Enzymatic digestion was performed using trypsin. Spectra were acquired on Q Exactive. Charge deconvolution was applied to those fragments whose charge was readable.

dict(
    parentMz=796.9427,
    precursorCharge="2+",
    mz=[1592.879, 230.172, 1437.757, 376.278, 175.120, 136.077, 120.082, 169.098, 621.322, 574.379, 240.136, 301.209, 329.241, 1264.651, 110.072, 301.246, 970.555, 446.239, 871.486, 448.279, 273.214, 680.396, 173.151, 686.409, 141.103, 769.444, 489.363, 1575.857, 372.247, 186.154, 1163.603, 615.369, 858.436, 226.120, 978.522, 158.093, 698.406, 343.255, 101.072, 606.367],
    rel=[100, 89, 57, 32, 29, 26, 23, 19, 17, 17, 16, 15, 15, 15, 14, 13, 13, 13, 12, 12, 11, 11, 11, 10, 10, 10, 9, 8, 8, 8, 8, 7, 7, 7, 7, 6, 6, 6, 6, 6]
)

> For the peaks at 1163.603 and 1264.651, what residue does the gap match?
The gap equals 101.048 and corresponds to threonine (T), which has a residue mass of 101.048.

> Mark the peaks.
175.120 [y1 +R] | 978.522 [y9] | 1163.603 [y11 +NA] | 1264.651 [y12 +T] | 329.241 [b1 +(+229.16)-V] | 615.369 [b4 +TNA] | 686.409 [b5 +A] | 871.486 [b7 +GQ] | 970.555 [b8 +V] | 158.093 [y1-NH3] | 301.246 [a1] | 1592.879 [prec] | 101.072 [Imm-Q] | 120.082 [Imm-F] | 230.172 [intact tag]

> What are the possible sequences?
(+229.16)-VTNAAGQVVAMFR
Conf.: 0.99

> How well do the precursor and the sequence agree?
theoretical_mz=796.9426; error=+0.1 ppm.

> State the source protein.
Hydroxyphenylacetyl-CoA thioesterase PaaI (paaI1, Q0K6J0), residues 118 to 130.